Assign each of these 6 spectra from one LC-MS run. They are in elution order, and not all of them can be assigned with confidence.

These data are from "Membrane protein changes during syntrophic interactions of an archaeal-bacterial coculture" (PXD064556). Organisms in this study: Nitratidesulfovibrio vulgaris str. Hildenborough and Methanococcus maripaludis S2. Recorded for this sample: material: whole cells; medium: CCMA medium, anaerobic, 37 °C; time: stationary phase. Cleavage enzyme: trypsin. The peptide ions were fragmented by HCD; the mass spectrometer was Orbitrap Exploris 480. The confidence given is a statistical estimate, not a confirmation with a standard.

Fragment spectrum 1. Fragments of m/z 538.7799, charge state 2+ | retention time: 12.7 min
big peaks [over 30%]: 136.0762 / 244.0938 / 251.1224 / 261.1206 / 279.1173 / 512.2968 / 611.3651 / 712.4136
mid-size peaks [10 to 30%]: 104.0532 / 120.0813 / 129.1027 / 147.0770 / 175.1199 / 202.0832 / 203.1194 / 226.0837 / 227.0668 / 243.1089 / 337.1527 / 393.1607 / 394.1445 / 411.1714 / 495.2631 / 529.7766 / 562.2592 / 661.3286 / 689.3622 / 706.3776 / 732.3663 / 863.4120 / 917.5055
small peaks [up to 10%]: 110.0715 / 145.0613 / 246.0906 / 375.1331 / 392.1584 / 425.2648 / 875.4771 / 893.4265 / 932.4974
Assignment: not identified

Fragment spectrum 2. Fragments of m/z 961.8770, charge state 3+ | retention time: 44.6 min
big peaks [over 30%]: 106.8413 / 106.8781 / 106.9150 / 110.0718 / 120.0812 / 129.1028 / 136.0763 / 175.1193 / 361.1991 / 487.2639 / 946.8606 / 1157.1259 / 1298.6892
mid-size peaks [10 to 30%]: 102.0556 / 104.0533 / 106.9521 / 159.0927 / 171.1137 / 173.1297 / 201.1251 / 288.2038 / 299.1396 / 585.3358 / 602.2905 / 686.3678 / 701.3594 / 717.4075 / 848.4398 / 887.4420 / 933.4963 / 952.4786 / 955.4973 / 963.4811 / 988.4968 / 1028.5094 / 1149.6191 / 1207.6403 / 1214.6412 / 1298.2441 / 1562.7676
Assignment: TVRVEFPGTPMRPLLTGIMGQALELR at M+1 (55%)
Peak annotations: imm E (102.0556), imm M (104.0533), imm F (120.0812), a2 (173.1297), y1 (175.1193), b2 (201.1251), y2 (288.2038), b5 (585.3358), b12^2 (686.3678), y21^2 (1149.6191)

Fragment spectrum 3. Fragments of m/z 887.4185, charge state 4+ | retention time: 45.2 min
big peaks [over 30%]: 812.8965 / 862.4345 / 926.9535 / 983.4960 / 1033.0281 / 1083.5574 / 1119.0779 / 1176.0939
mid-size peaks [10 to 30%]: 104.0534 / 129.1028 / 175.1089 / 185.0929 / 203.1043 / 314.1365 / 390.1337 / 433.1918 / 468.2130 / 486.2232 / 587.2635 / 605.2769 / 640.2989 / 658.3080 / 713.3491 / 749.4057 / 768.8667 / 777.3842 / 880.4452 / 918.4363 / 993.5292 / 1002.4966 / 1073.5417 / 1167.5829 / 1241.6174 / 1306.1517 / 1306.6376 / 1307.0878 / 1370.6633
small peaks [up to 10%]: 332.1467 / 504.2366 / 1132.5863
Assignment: TTETATAMEQ(+0.98)MNATVLEVAQSAGHAAENAENARK (65%) or TTETATAMEQMNATVLEVAQSAGHAAENAENARK at M+1 (20%)
Either deamidation, or the instrument picked a heavier isotope.
Peak annotations for the first candidate: imm M (104.0534), y1-H2O (129.1028), a2 (175.1089), b2-H2O (185.0929), b2 (203.1043), b3-H2O (314.1365), b3 (332.1467), int. MEQ(+0.98) (390.1337), b4 (433.1918), b5-H2O (486.2232), b5 (504.2366), b6-H2O (587.2635), b6 (605.2769), b7-H2O (658.3080), y14^2 (713.3491), y15-NH3^2 (768.8667), y15^2 (777.3842), y16^2 (812.8965), y17^2 (862.4345), y18-NH3^2 (918.4363), y18^2 (926.9535), y19^2 (983.4960), y9 (1002.4966), y20^2 (1033.0281), y10 (1073.5417), y21^2 (1083.5574), y22^2 (1119.0779), y23-NH3^2 (1167.5829), y23^2 (1176.0939), y24^2 (1241.6174), y25^2 (1306.1517), y26^2 (1370.6633)

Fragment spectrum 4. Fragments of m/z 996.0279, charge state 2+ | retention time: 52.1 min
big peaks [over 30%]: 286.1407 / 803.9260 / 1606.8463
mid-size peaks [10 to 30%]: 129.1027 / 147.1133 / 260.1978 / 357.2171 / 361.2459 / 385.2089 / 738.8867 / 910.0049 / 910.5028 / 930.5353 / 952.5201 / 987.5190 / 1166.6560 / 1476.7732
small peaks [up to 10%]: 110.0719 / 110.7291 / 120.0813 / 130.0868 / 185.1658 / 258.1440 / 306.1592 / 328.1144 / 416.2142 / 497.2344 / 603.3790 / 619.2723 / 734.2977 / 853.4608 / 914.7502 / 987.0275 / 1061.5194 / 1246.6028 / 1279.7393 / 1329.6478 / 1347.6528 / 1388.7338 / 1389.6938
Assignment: GDLVPDDITIPMVLETLK with a sodium ion in place of a proton (+21.982 Da); the site is not settled (90%)
Peak annotations: y1-H2O (129.1027), y1-NH3 (130.0868), y1 (147.1133), a3 (258.1440), y2 (260.1978), b3 (286.1407), a4 (357.2171), y3 (361.2459), b4 (385.2089), y5 (603.3790), b7 (734.2977), y14^2 (803.9260), y15^2 (853.4608), y16^2 (910.0049), y16^2 iso1 (910.5028), y8 (930.5353), precursor-H2O^2 (987.0275), precursor-NH3^2 (987.5190), b10 (1061.5194), y14 (1606.8463)

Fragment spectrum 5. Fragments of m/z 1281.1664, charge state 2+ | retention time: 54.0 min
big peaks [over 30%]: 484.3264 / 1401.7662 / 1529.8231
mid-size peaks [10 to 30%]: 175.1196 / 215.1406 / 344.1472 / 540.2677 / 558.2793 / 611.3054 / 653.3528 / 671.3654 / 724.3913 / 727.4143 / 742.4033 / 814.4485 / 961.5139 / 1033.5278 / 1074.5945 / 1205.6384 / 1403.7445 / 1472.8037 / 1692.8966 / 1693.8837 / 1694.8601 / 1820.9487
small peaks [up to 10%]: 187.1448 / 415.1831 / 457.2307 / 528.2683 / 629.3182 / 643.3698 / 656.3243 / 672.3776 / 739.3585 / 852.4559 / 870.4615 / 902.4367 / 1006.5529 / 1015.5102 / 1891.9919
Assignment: none found

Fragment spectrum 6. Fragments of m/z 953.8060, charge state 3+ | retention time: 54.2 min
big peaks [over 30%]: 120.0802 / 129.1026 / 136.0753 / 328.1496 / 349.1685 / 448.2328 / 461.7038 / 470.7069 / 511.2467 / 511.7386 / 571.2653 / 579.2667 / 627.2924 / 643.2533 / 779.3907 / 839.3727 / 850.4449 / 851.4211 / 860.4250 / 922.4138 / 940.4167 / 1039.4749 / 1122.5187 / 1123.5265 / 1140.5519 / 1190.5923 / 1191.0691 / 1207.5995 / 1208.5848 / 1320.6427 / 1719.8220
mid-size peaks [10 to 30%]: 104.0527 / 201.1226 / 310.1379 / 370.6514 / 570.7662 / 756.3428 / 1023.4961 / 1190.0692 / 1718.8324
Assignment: HAM(+15.99)TADPVTVTPETAIDEIASLMVDSK at M+1 (60%) or H(+15.99)AMTADPVTVTPETAIDEIASLMVDSK at M+1 (25%)
The site of the modification is ambiguous.
Peak annotations for the first candidate: imm M (104.0527), y1-H2O (129.1026), int. VT (201.1226), a3 (328.1496), y3 (349.1685), b7^2 (370.6514), y4 (448.2328), b9-H2O^2 (461.7038), b9^2 (470.7069), b10-H2O^2 (511.2467), b11^2 (570.7662), b11^2 iso1 (571.2653), y5 (579.2667), int. PETAID (627.2924), b6 (643.2533), y7 (779.3907), b8 (839.3727), y8 (850.4449), y16-NH3^2 (851.4211), b9-H2O (922.4138), b9 (940.4167), b10 (1039.4749), b11-H2O (1122.5187), b11-H2O iso1 (1123.5265), b11 (1140.5519), y11 (1207.5995), y12 (1320.6427), y16 (1718.8324), y16 iso1 (1719.8220)